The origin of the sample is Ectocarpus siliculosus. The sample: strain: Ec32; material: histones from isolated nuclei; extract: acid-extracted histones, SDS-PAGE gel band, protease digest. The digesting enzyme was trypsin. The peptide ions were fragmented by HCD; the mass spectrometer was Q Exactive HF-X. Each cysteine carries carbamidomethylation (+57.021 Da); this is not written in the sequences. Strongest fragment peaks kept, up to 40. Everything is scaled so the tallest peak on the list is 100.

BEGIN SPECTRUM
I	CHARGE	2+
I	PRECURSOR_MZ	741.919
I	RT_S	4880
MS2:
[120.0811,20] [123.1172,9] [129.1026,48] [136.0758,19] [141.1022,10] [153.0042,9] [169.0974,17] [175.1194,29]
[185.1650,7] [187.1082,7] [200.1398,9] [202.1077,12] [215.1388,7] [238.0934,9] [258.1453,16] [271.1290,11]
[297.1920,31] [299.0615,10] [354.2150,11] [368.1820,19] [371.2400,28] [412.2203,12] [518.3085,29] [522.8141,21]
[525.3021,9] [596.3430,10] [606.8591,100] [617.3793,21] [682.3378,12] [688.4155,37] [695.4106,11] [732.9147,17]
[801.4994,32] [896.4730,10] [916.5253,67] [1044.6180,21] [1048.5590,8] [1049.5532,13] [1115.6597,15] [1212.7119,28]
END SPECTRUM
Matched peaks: 120.0811: imm. F, 141.1022: int PA-CO, 169.0974: int PA, 175.1194: y1, 200.1398: int AK, 271.1290: b2, 297.1920: int PAK, 354.2150: y3-NH3, 368.1820: b3, 371.2400: y3, 412.2203: int PAKD, 518.3085: y4, 522.8141: y9²⁺, 525.3021: int PAKDL, 596.3430: int PAKDLA, 606.8591: y11²⁺, 617.3793: y5, 682.3378: b6, 688.4155: y6, 732.9147: prec-H2O²⁺, 801.4994: y7, 916.5253: y8, 1044.6180: y9, 1115.6597: y10, 1212.7119: y11
Best hit: [Formyl]-LEPAKDLAVFPVR
How sure: fairly confident, 90%
Not ruled out: none
Elemental formula: C69H111N17O19 | Theoretical neutral mass: 1481.8242 Da | Matched intensity: 76% | Precursor neutral mass: 1481.823 Da